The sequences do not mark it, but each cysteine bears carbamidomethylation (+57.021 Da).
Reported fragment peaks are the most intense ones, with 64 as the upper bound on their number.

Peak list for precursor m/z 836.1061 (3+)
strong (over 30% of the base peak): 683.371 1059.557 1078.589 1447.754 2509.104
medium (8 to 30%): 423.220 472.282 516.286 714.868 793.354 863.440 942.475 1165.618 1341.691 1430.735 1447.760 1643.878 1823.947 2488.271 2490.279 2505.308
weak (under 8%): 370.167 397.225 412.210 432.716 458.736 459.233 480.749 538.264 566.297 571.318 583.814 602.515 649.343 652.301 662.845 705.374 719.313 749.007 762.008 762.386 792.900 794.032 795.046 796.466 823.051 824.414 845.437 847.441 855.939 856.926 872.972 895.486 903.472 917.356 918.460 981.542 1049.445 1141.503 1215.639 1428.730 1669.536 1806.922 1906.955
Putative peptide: RNYTIGGTPVPGQSPNAIPNPDLK
Confidence: strong, 90%
PTMs: none
Formula: C110H176N32O35
Theoretical neutral mass: 2505.2976 Da
Precursor mass error: -0.4 ppm
Share of listed intensity explained: 58%
Bonds covered: 11 of 23
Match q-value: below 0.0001
Organism: Flavobacterium johnsoniae
Assignments:
472.282,y4
683.371,y6
796.466,y7
981.542,y9
1078.589,y10
1165.618,y11
1447.754,y14
1643.878,y16
872.972,y17++
705.374,b6
762.386,b7
863.440,b8
480.749,b9++
1059.557,b10
1341.691,b13
1428.730,b14
714.868,b14++
855.939,b17++
1823.947,b18
1430.735,y14-NH3
845.437,b8-H2O
423.220,b8-H2O++
942.475,b9-H2O
662.845,b13-NH3++
1806.922,b18-NH3
903.472,b18-H2O++
566.297,internal PVPGQS

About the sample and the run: Taxonomy: Flavobacterium johnsoniae. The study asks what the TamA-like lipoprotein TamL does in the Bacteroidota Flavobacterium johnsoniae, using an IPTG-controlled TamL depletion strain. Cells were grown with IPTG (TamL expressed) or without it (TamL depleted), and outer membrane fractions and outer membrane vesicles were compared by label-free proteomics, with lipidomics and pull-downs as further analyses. Sample conditions: medium: CYE medium. Digestion enzyme: trypsin. Instrument of acquisition: timsTOF Pro.